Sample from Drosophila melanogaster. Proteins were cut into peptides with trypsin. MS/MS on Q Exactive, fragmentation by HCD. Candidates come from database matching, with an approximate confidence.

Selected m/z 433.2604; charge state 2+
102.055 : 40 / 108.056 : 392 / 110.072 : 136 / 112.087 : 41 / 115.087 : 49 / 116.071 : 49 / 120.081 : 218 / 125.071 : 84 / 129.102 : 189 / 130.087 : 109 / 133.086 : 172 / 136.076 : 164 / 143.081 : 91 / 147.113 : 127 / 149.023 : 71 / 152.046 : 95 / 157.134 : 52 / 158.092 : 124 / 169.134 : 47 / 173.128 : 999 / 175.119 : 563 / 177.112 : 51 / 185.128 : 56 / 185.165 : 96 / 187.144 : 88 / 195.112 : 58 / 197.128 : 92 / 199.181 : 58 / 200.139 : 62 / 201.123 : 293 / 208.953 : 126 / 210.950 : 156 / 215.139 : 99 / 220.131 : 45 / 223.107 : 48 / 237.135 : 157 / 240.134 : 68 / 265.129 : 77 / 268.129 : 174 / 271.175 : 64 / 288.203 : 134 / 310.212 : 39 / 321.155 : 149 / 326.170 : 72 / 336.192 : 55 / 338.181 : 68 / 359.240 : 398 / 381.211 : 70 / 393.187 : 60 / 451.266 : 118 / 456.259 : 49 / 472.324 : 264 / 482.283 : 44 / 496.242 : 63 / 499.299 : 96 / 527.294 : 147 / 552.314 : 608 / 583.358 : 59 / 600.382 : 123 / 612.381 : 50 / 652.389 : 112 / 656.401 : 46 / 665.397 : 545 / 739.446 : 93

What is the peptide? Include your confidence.
1) SLITLYR, 99%

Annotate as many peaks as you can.
173.13 (a2) | 552.31 (y4) | 175.12 (y1) | 665.40 (y5) | 201.12 (b2) | 136.08 (imm(Y)) | 321.16 (y2-NH3) | 158.09 (y1-NH3) | 451.27 (y3) | 338.18 (y2) | 112.09 (imm(R-NH3))

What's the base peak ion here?
m/z 173.128, ion a2, the first 2 residues (SL), charge 1+, minus CO.

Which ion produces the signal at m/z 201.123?
m/z 201.123 is due to b2, that is, the first 2 residues (SL), charge 1+.

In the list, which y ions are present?
y1, y2, y3, y4 and y5.

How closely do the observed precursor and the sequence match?
We calculate m/z 433.2607, so the error is -0.8 ppm.